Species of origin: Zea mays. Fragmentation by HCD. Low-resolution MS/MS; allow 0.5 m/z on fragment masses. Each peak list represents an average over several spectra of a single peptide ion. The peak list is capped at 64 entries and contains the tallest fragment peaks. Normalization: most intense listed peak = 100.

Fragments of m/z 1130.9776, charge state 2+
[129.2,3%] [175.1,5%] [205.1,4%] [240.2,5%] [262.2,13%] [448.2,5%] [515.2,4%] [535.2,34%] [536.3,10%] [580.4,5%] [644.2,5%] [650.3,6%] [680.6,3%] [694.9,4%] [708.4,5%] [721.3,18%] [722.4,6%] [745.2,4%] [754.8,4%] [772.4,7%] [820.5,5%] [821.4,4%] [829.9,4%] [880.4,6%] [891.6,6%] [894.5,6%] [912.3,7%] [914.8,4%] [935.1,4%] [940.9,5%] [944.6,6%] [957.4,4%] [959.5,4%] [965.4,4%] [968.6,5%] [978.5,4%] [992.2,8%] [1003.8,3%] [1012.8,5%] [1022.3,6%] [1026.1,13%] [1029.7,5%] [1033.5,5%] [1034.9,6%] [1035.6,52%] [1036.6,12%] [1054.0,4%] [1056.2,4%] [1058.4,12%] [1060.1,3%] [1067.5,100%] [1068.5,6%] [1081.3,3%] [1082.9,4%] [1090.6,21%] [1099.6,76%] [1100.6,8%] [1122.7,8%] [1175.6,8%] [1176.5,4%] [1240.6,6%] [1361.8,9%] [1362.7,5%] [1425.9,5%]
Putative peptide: M[Oxidation]GGLGM[Oxidation]EKGEGM[Oxidation]GSAVADSGESR (high)
Modifications: oxidation on M1, oxidation on M6 and oxidation on M12 | Formula: C86H145N27O38S3 | Share of listed intensity explained: 31%
Marked peaks: y1+ = 175.1 | y4+ = 448.2 | y5+ = 535.2 | y6+ = 650.3 | y7+ = 721.3 | y8+ = 820.5 | y10+ = 978.5 | y11+ = 1035.6 | b2+ = 205.1 | b7+ = 708.4 | b10+ = 1022.3 | y2+ or b3+ = 262.2 | precursor-NH3++ = 1122.7 | y5+ isotope = 536.3 | y7+ isotope = 722.4 | y11+ isotope = 1036.6